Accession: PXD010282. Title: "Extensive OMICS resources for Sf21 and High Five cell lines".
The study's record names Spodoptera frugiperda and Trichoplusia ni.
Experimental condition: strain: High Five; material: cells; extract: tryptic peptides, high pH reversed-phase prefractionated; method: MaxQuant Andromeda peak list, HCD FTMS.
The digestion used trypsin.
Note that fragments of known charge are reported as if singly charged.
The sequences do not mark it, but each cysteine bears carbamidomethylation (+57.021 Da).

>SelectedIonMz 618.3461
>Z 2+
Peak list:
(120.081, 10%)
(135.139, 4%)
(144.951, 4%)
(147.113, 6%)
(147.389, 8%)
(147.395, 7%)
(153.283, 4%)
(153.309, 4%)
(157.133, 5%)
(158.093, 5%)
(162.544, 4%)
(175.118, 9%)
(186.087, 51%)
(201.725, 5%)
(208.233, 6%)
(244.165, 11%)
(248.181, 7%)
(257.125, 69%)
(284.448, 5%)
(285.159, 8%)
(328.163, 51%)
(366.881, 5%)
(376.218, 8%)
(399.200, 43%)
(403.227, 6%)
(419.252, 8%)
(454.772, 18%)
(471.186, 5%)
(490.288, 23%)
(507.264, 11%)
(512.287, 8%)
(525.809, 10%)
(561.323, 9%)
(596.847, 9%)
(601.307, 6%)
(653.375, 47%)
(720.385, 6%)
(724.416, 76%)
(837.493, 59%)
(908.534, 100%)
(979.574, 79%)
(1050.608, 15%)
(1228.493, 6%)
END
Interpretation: [Carbamyl]-AAAAALAHLVER
Chance of being right: 0.85
Modifications: carbamylation on the N-terminus | Formula: C53H90N18O16 | Explained intensity: 84% | From protein: EIF-2-alpha kinase activator GCN1 (LOC113504678, A0A7E5WRW0) | Location: 1239-1250
Peak annotations:
* 158.093 = a2
* 175.118 = y1
* 186.087 = b2
* 257.125 = b3
* 285.159 = int. AAAA
* 328.163 = b4
* 399.200 = b5
* 403.227 = y3
* 419.252 = y7++
* 454.772 = y8++
* 490.288 = y9++
* 512.287 = b6
* 525.809 = y10++
* 561.323 = y11++
* 653.375 = y5
* 720.385 = b8
* 724.416 = y6
* 837.493 = y7
* 908.534 = y8
* 979.574 = y9
* 1050.608 = y10